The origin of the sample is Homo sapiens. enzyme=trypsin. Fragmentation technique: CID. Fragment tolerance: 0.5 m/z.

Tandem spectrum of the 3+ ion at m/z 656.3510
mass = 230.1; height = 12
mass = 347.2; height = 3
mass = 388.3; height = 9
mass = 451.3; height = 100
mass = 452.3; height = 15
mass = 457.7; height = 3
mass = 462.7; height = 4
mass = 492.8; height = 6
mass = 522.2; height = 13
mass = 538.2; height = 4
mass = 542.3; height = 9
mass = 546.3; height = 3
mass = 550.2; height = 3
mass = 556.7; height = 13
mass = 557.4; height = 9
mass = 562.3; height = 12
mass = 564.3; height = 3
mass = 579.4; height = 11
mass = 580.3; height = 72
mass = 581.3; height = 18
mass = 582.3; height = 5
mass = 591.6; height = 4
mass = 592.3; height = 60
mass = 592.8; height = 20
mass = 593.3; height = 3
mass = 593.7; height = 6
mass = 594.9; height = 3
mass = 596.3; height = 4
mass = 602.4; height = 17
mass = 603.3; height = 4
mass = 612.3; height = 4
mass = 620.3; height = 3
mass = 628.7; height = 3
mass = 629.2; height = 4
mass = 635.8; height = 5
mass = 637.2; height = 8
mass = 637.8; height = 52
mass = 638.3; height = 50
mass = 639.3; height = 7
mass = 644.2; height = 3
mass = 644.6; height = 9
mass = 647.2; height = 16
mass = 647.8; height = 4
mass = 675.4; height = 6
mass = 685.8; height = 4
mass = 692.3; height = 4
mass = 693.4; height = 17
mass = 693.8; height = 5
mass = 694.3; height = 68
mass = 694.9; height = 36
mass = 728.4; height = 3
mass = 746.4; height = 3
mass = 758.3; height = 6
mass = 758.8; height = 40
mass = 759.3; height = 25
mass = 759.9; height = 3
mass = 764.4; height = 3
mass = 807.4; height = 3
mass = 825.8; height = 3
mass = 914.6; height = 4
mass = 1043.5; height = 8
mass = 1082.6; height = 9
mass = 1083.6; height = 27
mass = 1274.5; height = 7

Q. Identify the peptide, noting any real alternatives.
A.
#1 (+304.21)-YIFDAEC(+57.02)ALEK(+304.21) [near certain]

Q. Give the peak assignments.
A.
451.3	y1
580.3	y2
693.4	y3
347.2	y3^2
764.4	y4
462.7	y5^2
620.3	y8^2
693.8	y9^2
728.4	b3
914.6	b5
457.7	b5^2
1043.5	b6
522.2	b6^2
602.4	b7^2
1274.5	b8
637.8	b8^2
758.8	b10^2
562.3	y2-H2O
675.4	y3-H2O
746.4	y4-H2O
452.3	y1 13C

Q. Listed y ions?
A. y1, y2, y3, y4, y5, y8 and y9.